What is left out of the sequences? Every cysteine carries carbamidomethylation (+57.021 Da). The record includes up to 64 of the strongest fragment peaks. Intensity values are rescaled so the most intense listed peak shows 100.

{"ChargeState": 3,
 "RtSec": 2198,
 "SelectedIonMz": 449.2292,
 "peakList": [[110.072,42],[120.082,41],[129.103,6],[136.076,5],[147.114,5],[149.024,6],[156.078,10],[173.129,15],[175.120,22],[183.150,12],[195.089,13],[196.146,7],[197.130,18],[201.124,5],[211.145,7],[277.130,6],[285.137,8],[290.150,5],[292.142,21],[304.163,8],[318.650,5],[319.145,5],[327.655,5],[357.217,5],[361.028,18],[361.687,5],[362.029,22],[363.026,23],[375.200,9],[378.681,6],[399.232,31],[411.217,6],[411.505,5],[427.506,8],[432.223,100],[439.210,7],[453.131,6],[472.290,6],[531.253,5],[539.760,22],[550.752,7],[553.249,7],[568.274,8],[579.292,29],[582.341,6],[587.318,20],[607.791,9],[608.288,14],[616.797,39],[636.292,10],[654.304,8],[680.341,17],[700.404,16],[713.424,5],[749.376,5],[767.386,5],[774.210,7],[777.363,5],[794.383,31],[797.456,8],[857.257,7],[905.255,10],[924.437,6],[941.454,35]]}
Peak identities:
ion	m/z
y1 +R	175.120
y2 +E	304.163
y3 +A	375.200
y4 +G	432.223
y5 +F	579.292
y5(2+)	290.150
y6 +T	680.341
y7 +N	794.383
y8 +F	941.454
y9(2+) +H	539.760
y10(2+) +G	568.274
y11(2+) +P	616.797
b2 +LP	211.145
b7	767.386
y7-NH3	777.363
y11-H2O(2+)	607.791
y11-NH3(2+)	608.288
b7-H2O	749.376
a2	183.150
int GH	195.089
int HF	285.137
int PGH	292.142
int PGHF	439.210
int PGHFNT	654.304
immonium H	110.072
immonium F	120.082
Peptide matches:
1. LPGHFNTFGAER - secure
Theoretical neutral mass: 1344.6575 Da
Error: +6.1 ppm
Source protein: Acyl-coenzyme A thioesterase MBLAC2 (MBLAC2, Q68D91)
Protein positions: 228-239
Species: Homo sapiens
Order taken from the database: none

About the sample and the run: This one is from Homo sapiens. The data were collected using HCD fragmentation.